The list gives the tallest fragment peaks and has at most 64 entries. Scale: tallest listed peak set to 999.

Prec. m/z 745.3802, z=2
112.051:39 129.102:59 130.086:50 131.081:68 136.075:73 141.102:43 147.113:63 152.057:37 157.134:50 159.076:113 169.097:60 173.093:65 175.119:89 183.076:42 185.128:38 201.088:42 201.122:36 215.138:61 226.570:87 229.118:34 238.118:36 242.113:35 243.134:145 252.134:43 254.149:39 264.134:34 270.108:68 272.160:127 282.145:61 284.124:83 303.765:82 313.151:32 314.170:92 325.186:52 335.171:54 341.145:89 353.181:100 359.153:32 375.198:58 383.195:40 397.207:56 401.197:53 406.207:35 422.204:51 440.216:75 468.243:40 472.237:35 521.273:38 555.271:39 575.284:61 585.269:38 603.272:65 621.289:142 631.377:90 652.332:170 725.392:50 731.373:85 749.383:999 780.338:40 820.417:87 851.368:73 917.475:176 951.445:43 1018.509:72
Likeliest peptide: SAIEATPAPPSASYK
Confidence: near certain, 99%
Molecular formula: C66H104N16O23; Monoisotopic mass: 1488.7460 Da; Mass error: -0.1 ppm; Backbone bonds with an ion: 12 of 14; From protein: Microtubule-associated protein futsch (futsch, Q9W596); Species: Drosophila melanogaster; Observed mass: 1488.746 Da
Annotation: 147.113 = y1, 397.207 = y3, 468.243 = y4, 555.271 = y5, 652.332 = y6, 749.383 = y7, 375.198 = y7²⁺, 820.417 = y8, 917.475 = y9, 1018.509 = y10, 159.076 = b2, 272.160 = b3, 401.197 = b4, 472.237 = b5, 129.102 = y1-H2O, 130.086 = y1-NH3, 731.373 = y7-H2O, 254.149 = b3-H2O, 383.195 = b4-H2O, 131.081 = a2, 141.102 = int PA-CO, 157.134 = int AI-CO, 169.097 = int PA, 173.093 = int AT, 183.076 = int EA-H2O, 185.128 = int AI, 201.088 = int EA, 215.138 = int IE-CO, 243.134 = int IE, 264.134 = int PPS-H2O, 282.145 = int PPS, 314.170 = int AIE, 353.181 = int APPS, 440.216 = int PPSAS, 521.273 = int PAPPSA, 603.272 = int PPSASY, 136.075 = immonium Y

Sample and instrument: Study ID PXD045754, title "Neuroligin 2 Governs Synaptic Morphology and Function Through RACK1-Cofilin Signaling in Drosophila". Organism: Drosophila melanogaster. Pull-down of protein complexes from Drosophila adult head lysates with GFP-Trap agarose or GST antibody plus Protein A/G agarose; trypsin digestion; LC-MS/MS on Q Exactive; searched against UniProt Drosophila proteins. Experimental condition: extract: affinity pull-down. Digestion protease: trypsin. The peptide ions were fragmented by HCD; the mass spectrometer was Q Exactive.